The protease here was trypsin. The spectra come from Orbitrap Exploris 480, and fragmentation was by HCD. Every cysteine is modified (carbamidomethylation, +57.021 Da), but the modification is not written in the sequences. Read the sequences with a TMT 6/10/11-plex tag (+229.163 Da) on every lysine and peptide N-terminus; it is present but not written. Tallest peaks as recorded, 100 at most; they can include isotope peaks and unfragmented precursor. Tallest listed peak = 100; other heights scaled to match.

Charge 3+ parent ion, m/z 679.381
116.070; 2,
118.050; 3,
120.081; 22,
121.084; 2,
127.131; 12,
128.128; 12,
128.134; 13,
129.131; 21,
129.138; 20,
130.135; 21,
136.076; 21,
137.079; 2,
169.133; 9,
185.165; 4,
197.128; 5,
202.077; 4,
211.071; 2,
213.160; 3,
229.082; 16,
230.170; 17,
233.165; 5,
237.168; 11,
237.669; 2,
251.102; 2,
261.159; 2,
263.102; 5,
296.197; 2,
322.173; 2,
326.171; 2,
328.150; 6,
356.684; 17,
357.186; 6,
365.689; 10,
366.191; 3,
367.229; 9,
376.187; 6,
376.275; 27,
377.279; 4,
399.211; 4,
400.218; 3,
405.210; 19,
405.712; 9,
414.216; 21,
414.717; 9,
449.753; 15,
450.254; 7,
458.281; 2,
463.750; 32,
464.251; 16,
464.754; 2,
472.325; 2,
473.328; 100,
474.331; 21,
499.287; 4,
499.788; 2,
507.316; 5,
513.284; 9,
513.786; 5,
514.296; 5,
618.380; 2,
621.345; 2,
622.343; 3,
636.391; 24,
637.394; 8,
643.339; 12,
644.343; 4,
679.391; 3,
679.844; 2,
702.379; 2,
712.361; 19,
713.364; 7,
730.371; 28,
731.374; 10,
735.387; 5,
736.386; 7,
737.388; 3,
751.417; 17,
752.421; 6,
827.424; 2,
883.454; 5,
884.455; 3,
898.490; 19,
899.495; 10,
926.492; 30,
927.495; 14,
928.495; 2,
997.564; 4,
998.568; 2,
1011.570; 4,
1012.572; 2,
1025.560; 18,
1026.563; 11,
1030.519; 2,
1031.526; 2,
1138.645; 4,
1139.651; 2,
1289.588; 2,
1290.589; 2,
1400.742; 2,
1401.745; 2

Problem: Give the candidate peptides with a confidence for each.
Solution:
* HFESPVVLFDYPK (0.99)

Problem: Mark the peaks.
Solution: 376.275 -> y(1); 473.328 -> y(2); 237.168 -> y(2)++; 636.391 -> y(3); 751.417 -> y(4); 898.490 -> y(5); 1011.570 -> y(6); 367.229 -> b(1); 514.296 -> b(2); 643.339 -> b(3); 322.173 -> b(3)++; 730.371 -> b(4); 365.689 -> b(4)++; 827.424 -> b(5); 414.216 -> b(5)++; 926.492 -> b(6); 463.750 -> b(6)++; 1025.560 -> b(7); 513.284 -> b(7)++; 1138.645 -> b(8); 1400.742 -> b(10); 618.380 -> y(3)-H2O; 712.361 -> b(4)-H2O; 356.684 -> b(4)-H2O++; 405.210 -> b(5)-H2O++; 702.379 -> a(4); 997.564 -> a(7); 169.133 -> int. PV-CO; 185.165 -> int. VL-CO; 197.128 -> int. PV; 213.160 -> int. VL; 233.165 -> int. LF-CO; 261.159 -> int. LF; 263.102 -> int. FD; 296.197 -> int. PVV; 376.187 -> int. LFD; 120.081 -> Imm-F; 136.076 -> Imm-Y; 230.170 -> intact tag; 127.131 -> reporter; 128.128 -> reporter; 128.134 -> reporter; 129.131 -> reporter; 129.138 -> reporter; 130.135 -> reporter; 121.084 -> Imm-F M+1; 137.079 -> Imm-Y M+1; 237.669 -> y(2)++ M+1; 357.186 -> b(4)-H2O++ M+1; 366.191 -> b(4)++ M+1; 377.279 -> y(1) M+1; 405.712 -> b(5)-H2O++ M+1; 414.717 -> b(5)++ M+1; 464.251 -> b(6)++ M+1; 464.754 -> b(6)++ M+2; 474.331 -> y(2) M+1; 513.786 -> b(7)++ M+1; 637.394 -> y(3) M+1; 644.343 -> b(3) M+1; 713.364 -> b(4)-H2O M+1; 731.374 -> b(4) M+1; 752.421 -> y(4) M+1; 899.495 -> y(5) M+1; 927.495 -> b(6) M+1; 928.495 -> b(6) M+2; 998.568 -> a(7) M+1; 1012.572 -> y(6) M+1; 1026.563 -> b(7) M+1; 1139.651 -> b(8) M+1; 1401.745 -> b(10) M+1

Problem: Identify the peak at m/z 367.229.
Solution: m/z 367.229 is b(1): the first residue (H), charge 1+.

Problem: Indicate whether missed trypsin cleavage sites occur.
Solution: No site was missed.

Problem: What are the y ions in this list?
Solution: y1, y2, y3, y4, y5 and y6.

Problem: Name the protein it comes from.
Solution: Asparagine--tRNA ligase (asnS, A0A1Z3W3V8, Chryseobacterium indologenes), residues 365 to 377; the same sequence is also encoded elsewhere (other genes: 1).